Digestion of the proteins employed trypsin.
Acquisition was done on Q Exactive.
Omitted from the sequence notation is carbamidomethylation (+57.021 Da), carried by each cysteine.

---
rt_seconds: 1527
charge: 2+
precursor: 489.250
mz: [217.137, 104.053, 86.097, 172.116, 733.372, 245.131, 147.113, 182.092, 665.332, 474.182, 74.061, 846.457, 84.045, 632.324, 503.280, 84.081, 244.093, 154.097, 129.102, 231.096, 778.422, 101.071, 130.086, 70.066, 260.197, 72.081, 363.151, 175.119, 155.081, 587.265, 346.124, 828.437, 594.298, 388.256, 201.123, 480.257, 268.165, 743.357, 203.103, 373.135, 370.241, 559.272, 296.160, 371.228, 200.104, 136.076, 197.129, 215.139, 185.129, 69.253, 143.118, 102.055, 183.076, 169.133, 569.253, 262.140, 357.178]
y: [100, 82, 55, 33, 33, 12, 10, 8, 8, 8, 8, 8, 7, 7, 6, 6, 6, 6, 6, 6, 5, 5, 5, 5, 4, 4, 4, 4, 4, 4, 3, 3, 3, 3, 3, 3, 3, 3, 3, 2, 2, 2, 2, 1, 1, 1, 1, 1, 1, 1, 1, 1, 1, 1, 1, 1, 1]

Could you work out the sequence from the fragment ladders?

The 2+ precursor ion, m/z 489.250, has neutral mass 976.485 Da.

Series: y; read from: C-terminus; start: water plus a proton (19.018):
y1 147.113: +128.095 = K
y2 260.197: +113.084 = L/I
y3 388.256: +128.059 = Q
y4 503.280: +115.024 = D
y5 632.324: +129.044 = E
y6 733.372: +101.048 = T
y7 846.457: +113.085 = L/I
Step from the final y ion to the whole peptide (MH+): 131.04 = M

The peptide comes out as MLTEDQIK, calculated mass 976.490 Da. Caveat: nothing in these steps tells L from I.

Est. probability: 0.99
Interpreted peaks:
y1 +K 147.113
y2 +I 260.197
y3 +Q 388.256
y4 +D 503.280
y5 +E 632.324
y6 +T 733.372
y7 +L 846.457
b2 +ML 245.131
y1-H2O 129.102
y1-NH3 130.086
y3-NH3 371.228
a2 217.137
internal-LT-H2O 197.129
internal-TE-CO 203.103
internal-LT 215.139
internal-TE 231.096
internal-DQ 244.093
internal-TED 346.124
internal-DQI 357.178
internal-EDQ 373.135
internal-TEDQ 474.182
Imm-T 74.061
Imm-E-H2O 84.045
Imm-K-NH3 84.081
Imm-L/I 86.097
Imm-Q 101.071
Imm-E 102.055
Imm-M 104.053
Further peaks fit a co-eluting peptide: QAIANSFAR [z=2] - y1 175.119, b2 200.104, y4 480.257, y5 594.298, y6 665.332, y7 778.422